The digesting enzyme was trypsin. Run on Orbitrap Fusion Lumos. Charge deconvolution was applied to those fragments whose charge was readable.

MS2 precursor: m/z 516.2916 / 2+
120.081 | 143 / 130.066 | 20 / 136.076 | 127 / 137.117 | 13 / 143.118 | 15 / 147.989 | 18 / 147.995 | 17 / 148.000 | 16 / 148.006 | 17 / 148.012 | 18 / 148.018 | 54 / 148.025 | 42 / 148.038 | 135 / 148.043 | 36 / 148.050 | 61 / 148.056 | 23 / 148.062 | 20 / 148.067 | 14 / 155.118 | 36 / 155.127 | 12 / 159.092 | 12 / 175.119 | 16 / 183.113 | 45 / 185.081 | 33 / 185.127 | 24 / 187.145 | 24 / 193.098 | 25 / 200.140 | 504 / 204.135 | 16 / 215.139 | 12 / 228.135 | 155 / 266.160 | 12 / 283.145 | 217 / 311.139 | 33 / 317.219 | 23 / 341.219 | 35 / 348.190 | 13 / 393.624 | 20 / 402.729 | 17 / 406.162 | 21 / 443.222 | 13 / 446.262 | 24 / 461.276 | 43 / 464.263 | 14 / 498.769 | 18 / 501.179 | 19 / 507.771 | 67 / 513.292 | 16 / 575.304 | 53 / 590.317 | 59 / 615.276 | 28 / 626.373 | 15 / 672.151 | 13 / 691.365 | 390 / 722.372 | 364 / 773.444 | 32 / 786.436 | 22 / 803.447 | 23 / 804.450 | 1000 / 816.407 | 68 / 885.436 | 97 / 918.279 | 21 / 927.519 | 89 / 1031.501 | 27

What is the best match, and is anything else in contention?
{"NILTEIYR(+10)": "99%"}

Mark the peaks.
136.076 -> Imm-Y, 185.127 -> y1, 187.145 -> internal LT-CO, 200.140 -> a2, 215.139 -> internal LT, 228.135 -> b2, 341.219 -> b3, 348.190 -> y2, 402.729 -> y6++, 461.276 -> y3, 590.317 -> y4, 691.365 -> y5, 786.436 -> y6-H2O, 804.450 -> y6

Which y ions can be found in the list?
y1, y2, y3, y4, y5 and y6.

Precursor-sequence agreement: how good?
Expected m/z 516.2916; deviation 0.0 ppm.